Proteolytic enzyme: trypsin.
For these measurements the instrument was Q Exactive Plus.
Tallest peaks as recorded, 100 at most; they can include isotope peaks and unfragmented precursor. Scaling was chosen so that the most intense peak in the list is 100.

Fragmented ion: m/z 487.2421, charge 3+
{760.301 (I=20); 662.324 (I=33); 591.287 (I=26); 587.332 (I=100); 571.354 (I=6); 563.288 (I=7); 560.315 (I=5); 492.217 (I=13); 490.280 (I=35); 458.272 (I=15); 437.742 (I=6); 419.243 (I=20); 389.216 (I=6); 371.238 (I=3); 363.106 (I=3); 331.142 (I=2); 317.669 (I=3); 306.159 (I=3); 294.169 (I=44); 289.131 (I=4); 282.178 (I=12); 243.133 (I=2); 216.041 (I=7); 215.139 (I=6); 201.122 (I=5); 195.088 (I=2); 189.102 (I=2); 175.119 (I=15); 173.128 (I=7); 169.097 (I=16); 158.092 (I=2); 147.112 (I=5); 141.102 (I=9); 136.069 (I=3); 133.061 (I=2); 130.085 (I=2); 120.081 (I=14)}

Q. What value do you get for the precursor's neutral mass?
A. M = (m/z − 1.00728) × 3 = 1458.704 Da.

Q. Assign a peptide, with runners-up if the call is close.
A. VEHGS(+79.97)VALPAIMR, probability 99%

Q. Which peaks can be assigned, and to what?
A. y5 (587.33), y5++ (294.17), y4 (490.28), b7-H3PO4 (662.32), b6-H3PO4 (591.29), b7 (760.30), y3 (419.24), PA internal (169.10), y1 (175.12), b5-H3PO4 (492.22), ALP internal (282.18), PA-CO internal (141.10), a2 (201.12), y2-NH3 (289.13), y2 (306.16), HG internal (195.09), y1-NH3 (158.09)

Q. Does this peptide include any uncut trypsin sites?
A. No site was missed.